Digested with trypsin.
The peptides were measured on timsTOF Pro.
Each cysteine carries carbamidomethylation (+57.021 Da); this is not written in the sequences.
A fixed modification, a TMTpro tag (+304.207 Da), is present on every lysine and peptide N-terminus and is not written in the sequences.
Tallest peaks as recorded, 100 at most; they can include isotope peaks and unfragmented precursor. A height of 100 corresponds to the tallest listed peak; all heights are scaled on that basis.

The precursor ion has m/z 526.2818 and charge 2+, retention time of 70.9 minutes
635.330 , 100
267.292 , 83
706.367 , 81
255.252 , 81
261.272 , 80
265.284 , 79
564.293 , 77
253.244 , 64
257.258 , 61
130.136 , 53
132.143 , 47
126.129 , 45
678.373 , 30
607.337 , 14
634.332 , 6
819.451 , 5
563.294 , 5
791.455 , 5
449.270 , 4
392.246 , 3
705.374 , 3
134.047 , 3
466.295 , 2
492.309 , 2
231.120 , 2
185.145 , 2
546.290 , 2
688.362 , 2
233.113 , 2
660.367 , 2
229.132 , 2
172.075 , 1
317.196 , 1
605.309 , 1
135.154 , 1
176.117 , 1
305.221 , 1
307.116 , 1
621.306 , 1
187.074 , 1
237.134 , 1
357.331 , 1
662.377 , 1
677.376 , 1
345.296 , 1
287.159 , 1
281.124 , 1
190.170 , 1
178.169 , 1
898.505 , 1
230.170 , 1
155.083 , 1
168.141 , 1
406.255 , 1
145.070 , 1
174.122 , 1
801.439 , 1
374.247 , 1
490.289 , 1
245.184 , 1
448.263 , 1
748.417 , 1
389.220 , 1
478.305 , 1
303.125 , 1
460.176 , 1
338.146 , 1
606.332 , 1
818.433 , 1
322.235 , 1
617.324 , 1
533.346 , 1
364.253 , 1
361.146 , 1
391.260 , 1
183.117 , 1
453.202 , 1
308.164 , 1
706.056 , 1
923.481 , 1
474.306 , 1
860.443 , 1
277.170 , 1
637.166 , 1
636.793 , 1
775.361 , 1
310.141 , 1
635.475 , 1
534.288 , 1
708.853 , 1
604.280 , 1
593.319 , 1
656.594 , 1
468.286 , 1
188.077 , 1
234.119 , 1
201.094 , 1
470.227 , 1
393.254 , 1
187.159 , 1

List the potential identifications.
  SGDAAIVD | 0.99

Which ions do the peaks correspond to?
y_2 (233.113), b_1 (392.246), b_2 (449.270), b_3 (564.293), b_4 (635.330), b_5 (706.367), b_6 (819.451), b_4-H2O (617.324), b_5-H2O (688.362), b_6-H2O (801.439), a_1 (364.253), a_4 (607.337), a_5 (678.373), a_6 (791.455), tag reporter (126.129), tag reporter (130.136), tag reporter (132.143), tag reporter (135.154), y_2 iso1 (234.119)

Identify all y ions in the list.
y2.

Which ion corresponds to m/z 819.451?
At m/z 819.451: b_6, corresponding to the first 6 residues (SGDAAI), charge 1+.

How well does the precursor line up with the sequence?
The deviation from the calculated m/z of 526.2832 is -2.6 ppm.